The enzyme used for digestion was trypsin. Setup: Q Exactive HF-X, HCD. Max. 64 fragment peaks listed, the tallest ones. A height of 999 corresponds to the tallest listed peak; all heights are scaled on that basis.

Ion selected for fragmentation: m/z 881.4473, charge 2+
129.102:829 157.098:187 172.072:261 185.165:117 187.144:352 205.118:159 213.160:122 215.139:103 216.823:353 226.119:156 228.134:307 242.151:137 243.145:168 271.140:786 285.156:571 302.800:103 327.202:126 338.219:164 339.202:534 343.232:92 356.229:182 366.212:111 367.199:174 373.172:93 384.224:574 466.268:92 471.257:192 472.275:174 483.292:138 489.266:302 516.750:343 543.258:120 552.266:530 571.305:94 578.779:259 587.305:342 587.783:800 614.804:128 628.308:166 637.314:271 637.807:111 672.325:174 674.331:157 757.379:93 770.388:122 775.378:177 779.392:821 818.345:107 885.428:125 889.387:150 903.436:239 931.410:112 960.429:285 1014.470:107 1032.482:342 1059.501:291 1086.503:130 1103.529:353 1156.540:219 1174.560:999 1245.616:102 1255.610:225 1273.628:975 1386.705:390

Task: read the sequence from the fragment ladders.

The precursor at m/z 881.4473 with charge 2+ has a neutral mass of 1760.880 Da.

b-ion ladder, read starting at the N-terminus, from a single proton (1.007):
b2 215.139: +214.132 = a gap that could be L/I + T
b3 343.232: +128.093 = K
b4 472.275: +129.043 = E
b5 587.305: +115.030 = D
b6 674.331: +87.026 = S
b7 775.378: +101.047 = T
b8 903.436: +128.058 = Q
b9 1032.482: +129.046 = E
b10 1103.529: +71.047 = A
b11 1174.560: +71.031 = A
b12 1273.628: +99.068 = V
b13 1386.705: +113.077 = L/I
Going from the last b ion to the whole peptide (MH+ minus water): 357.17 = a gap that this step does not resolve

Putting the steps together: <gap 214.132>KEDSTQEAAVL<gap 357.17>. This is not a full sequence. Mass does not tell L from I, so L stands for either.

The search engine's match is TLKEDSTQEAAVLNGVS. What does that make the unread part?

The gap of 214.132 is TL, calculated 214.132.
The gap of 357.17 is NGVS, calculated 357.165.
Peptide mass: 1760.879 Da (calculated).

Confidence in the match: 99%
Peak labels:
205.118 y2
489.266 y5
215.139 b2
343.232 b3
472.275 b4
587.305 b5
674.331 b6
775.378 b7
903.436 b8
1032.482 b9
516.750 b9^2
1103.529 b10
552.266 b10^2
1174.560 b11
587.783 b11^2
1273.628 b12
637.314 b12^2
1386.705 b13
779.392 b15^2
471.257 y5-H2O
571.305 y6-NH3
757.379 b7-H2O
885.428 b8-H2O
1014.470 b9-H2O
1086.503 b10-NH3
543.258 b10-H2O^2
1156.540 b11-H2O
578.779 b11-H2O^2
1255.610 b12-H2O
628.308 b12-H2O^2
770.388 b15-H2O^2
187.144 a2
129.102 int GV-CO
157.098 int GV
172.072 int NG
185.165 int VL-CO
213.160 int VL
228.134 int LN
242.151 int AAV
271.140 int NGV
285.156 int LNG
327.202 int VLN
373.172 int KED
384.224 int VLNG